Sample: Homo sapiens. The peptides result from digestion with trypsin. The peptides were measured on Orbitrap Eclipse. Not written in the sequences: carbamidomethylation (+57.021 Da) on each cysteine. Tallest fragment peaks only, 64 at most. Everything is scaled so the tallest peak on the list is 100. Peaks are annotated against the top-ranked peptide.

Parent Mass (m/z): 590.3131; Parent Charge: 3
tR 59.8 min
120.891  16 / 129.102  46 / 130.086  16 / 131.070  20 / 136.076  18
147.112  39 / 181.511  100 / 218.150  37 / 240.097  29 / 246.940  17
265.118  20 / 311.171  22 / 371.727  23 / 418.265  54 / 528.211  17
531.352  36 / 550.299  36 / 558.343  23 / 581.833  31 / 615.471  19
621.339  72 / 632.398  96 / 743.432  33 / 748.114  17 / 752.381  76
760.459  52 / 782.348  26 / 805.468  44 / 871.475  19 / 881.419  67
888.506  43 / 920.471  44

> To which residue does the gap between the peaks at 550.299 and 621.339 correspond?
The match is alanine (A): gap 71.040, residue mass 71.037.

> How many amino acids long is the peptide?
Peptide length = 16 residues.

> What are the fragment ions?
ion	m/z
y1	147.112
y2	218.150
y4	418.265
y5	531.352
y6	632.398
y7	760.459
y8	888.506
b5	550.299
b6	621.339
b6++	311.171
b7	752.381
b8	881.419
y1-H2O	129.102
y1-NH3	130.086
y7-NH3	743.432
y7-H2O++	371.727

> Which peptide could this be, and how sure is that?
VAIHEAMEQQTISIAK, firm

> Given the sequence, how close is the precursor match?
-0.8 ppm, based on a calculated m/z of 590.3136.

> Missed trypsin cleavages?
None present.

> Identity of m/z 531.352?
It is y5 at m/z 531.352: the last 5 residues (ISIAK), charge 1+.

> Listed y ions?
y1, y2, y4, y5, y6, y7 and y8.